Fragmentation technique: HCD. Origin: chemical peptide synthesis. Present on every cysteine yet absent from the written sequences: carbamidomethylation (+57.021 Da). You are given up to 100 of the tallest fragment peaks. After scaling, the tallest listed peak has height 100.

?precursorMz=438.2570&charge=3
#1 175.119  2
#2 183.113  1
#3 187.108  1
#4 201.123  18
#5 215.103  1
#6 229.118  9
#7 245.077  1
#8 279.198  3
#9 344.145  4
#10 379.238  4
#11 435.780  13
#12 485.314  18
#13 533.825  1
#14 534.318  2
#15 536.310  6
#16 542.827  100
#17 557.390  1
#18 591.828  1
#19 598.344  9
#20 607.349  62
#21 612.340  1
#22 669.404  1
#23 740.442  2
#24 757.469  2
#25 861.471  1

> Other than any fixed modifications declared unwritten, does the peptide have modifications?
No modifications to list.

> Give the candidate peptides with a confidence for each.
VEDVIAELRLR (confident)

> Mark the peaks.
  175.12 y1+
  187.11 DV-CO internal
  201.12 a2+
  215.10 DV internal
  229.12 b2+
  245.08 ED internal
  279.20 y4++
  344.15 b3+
  379.24 y6++
  435.78 y7++
  485.31 y8++
  533.83 y9-H2O++
  534.32 y9-NH3++
  542.83 y9++
  557.39 y4+
  598.34 y10-H2O++
  607.35 y10++
  669.40 y5-NH3+
  740.44 y6-NH3+
  757.47 y6+

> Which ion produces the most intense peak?
Ion: y9++. m/z: 542.827. Corresponds to the last 9 residues (DVIAELRLR), charge 2+.

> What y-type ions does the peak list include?
y1, y4, y6, y7, y8, y9 and y10.

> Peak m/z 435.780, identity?
Ion y7++ is the peak at m/z 435.780: the last 7 residues (IAELRLR), charge 2+.

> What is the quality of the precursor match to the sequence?
The calculated m/z is 438.2576, so the error is -1.4 ppm.